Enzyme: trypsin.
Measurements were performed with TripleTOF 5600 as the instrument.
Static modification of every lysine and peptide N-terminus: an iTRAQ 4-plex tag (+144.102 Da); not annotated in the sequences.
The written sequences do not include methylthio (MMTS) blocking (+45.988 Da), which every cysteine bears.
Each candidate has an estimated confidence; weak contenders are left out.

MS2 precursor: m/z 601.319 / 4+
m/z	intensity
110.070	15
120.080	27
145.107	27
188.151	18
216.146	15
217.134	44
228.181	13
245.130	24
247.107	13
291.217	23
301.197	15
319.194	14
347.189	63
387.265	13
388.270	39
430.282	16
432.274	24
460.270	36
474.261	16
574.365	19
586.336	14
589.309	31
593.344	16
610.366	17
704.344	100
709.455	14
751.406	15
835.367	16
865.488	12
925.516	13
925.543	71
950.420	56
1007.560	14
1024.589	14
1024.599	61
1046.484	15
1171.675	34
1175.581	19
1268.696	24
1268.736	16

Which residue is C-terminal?
The residue is arginine (R).

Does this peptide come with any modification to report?
No.

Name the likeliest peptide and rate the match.
AMIEDMDALPFVSEVYKR (confidence 0.99)

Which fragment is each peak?
709.455 y4, 925.516 y6 +SE, 1024.589 y7 +V, 1171.675 y8 +F, 586.336 y8^2, 1268.696 y9 +P, 216.146 b1 +A, 347.189 b2 +M, 460.270 b3 +I, 589.309 b4 +E, 704.344 b5 +D, 835.367 b6 +M, 950.420 b7 +D, 430.282 y2-17, 593.344 y3-17, 1007.560 y7-17, 188.151 a1, 319.194 a2, 432.274 a3, 245.130 int. MI, 120.080 Imm-F

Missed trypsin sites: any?
1, C-terminal to K17.